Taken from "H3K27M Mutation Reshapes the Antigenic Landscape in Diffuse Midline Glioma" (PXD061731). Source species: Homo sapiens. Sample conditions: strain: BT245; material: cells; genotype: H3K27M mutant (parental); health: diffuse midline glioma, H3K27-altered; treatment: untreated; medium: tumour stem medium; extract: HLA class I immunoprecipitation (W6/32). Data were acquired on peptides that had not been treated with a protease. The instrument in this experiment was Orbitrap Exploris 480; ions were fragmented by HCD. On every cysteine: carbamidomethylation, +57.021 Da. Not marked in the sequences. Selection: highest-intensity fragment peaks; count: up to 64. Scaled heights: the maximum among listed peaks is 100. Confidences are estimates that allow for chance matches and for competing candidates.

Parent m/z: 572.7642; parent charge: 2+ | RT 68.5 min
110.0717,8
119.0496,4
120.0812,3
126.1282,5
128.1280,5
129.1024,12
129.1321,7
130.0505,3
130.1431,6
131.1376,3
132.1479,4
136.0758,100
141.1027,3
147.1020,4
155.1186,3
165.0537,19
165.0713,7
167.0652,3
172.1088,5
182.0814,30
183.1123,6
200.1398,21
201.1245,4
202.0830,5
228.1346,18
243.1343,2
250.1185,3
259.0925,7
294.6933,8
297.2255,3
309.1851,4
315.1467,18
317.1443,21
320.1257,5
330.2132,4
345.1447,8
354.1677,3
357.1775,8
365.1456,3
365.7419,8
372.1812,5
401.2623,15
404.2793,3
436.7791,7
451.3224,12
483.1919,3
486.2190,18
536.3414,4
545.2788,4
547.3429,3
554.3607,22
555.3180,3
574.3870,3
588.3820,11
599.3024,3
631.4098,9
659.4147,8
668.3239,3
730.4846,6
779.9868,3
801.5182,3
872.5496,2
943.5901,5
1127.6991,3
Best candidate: NLEEISNYY
Probability: 0.99
Elemental formula: C51H73N11O19 | Error: +4.7 ppm | Intensity explained: 39% | Backbone bonds with an ion: 6 of 8 | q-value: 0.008 | Organism: Homo sapiens | Precursor neutral mass: 1143.514 Da
Annotated peaks: immonium Y (136.0758) | y1 (182.0814) | a2 (200.1398) | b2 (228.1346) | y2 (345.1447) | b3 (357.1775) | internal-SNY (365.1456) | b4 (486.2190) | b5 (599.3024) | b6-H2O (668.3239)